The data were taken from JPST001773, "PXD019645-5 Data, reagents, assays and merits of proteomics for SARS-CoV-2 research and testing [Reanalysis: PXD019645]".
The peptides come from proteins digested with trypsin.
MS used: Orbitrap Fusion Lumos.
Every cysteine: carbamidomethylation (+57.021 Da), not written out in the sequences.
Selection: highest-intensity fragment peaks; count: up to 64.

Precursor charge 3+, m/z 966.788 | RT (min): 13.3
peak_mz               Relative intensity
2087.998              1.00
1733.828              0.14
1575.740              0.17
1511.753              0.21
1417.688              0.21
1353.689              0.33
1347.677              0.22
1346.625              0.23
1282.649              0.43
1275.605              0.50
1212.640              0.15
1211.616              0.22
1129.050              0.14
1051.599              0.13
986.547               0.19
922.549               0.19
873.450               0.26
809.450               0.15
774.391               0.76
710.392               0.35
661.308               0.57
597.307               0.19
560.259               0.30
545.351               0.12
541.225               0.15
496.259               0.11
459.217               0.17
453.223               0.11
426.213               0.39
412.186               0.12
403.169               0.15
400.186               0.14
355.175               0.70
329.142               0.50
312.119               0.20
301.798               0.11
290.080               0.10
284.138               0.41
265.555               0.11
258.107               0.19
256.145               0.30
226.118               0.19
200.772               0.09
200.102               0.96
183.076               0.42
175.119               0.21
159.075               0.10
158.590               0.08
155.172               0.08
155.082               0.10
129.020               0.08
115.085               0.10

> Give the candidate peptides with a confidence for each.
AQEADAGPAPWAASSAAACELVLTTM[Oxidation]HR
Confidence: almost certain

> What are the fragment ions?
155.082: int(GP)
159.075: int(AS)
175.119: y1
183.076: b2-NH3
200.102: b2
226.118: int(AGP)
256.145: int(PW-CO)
258.107: int(QE)
284.138: int(PW)
290.080: int(CE)
312.119: b3-NH3
329.142: b3
355.175: int(APW)
400.186: b4
426.213: int(APWA)
459.217: y3
496.259: y4-CH4SO
560.259: y4
597.307: y5-CH4SO
661.308: y5
710.392: y6-CH4SO
774.391: y6
873.450: y7
922.549: y8-CH4SO
986.547: y8
1211.616: y10-CH4SO
1275.605: y10
1282.649: y11-CH4SO
1353.689: y12-CH4SO
1417.688: y12
1511.753: y14-CH4SO
1575.740: y14
1733.828: y16
2087.998: y19

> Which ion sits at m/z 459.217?
The annotation at m/z 459.217 is y3, which stands for the last 3 residues (MHR), charge 1+.

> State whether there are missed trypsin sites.
No.

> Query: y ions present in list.
y1, y3, y4, y5, y6, y7, y8, y10, y12, y14, y16 and y19.